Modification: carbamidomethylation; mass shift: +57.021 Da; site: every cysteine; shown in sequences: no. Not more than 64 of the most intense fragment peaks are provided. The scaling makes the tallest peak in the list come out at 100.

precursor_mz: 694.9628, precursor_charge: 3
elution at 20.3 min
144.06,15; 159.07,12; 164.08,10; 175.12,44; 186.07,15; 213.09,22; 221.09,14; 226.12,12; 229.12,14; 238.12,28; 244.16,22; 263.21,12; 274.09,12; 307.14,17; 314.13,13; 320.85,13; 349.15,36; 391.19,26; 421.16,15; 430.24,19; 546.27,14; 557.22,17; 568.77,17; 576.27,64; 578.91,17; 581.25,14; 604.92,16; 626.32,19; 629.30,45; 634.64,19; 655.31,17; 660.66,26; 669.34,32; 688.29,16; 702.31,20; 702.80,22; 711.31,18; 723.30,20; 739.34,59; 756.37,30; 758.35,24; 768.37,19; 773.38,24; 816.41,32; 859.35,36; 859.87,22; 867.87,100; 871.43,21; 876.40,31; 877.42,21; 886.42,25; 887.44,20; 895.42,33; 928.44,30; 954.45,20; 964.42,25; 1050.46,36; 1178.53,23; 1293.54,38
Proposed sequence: YGQPDTQDQSSHYGQTDR
Conf.: 99%
PTMs: none
Chemical formula: C85H123N27O35
Theoretical neutral mass: 2081.8675 Da
Precursor mass error: -0.4 ppm
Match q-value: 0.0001
Organism: Homo sapiens
Neutral mass: 2081.867 Da
Cleavage: one end was not made by the enzyme
Ion assignments: y1 at 175.12; y3 at 391.19; y5 at 576.27; y6 at 739.34; y7 at 876.40; y9 at 1050.46; y10 at 1178.53; y11 at 1293.54; y12(2+) at 711.31; y15(2+) at 867.87; y15(3+) at 578.91; b2 at 221.09; b3 at 349.15; y7-NH3 at 859.35; y10-NH3(2+) at 581.25; y12-H2O(2+) at 702.31; y12-NH3(2+) at 702.80; int. PDT at 314.13; int. PDTQD at 557.22

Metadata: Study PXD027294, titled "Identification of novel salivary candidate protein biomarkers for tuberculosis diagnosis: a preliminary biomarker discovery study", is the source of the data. The biological source of the sample is Homo sapiens. The sample: material: saliva. Digest: trypsin. The instrument in this experiment was Q Exactive; ions were fragmented by HCD.